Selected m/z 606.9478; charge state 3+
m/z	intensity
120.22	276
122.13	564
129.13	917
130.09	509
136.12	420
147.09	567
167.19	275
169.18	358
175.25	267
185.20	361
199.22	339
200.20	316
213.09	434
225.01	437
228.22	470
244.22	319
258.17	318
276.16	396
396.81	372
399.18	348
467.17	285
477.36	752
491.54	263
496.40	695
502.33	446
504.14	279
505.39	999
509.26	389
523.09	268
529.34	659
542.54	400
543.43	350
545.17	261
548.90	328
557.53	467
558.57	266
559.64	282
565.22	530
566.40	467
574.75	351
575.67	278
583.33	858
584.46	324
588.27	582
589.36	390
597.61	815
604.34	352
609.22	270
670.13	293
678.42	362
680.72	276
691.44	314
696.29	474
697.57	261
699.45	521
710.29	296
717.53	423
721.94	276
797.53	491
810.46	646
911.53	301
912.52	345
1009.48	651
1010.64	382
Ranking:
  SHSSPSLNPDT[Phospho]SPITAK (prob. 55%)
  SHSSPSLNPDTS[Phospho]PITAK (prob. 35%)
  SHSSPSLNPDTSPIT[Phospho]AK (prob. 5%)
Positional isomers that this scan does not fully resolve.
Taxon: Homo sapiens
Assignments under the best match: y9 2+ = 505.39; y1-H2O = 129.13; b6 = 583.33; y5 = 529.34; y9 = 1009.48; b8 = 810.46; y1 = 147.09; y7-H3PO4 = 699.45; y7 = 797.53; b7 = 696.29; b2 = 225.01; y9 M+1 = 1010.64; prec-H3PO4 3+ = 574.75; b4 = 399.18; y8 = 912.52; b6 M+1 = 584.46

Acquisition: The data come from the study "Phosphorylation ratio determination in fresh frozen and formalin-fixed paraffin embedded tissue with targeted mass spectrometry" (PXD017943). Sample from Homo sapiens. Sample details: material: formalin-fixed paraffin-embedded brain tissue; clinical group: normal brain. What were the spectra measured on? Orbitrap Fusion Lumos. The fragment scans are low resolution (about ±0.5 m/z).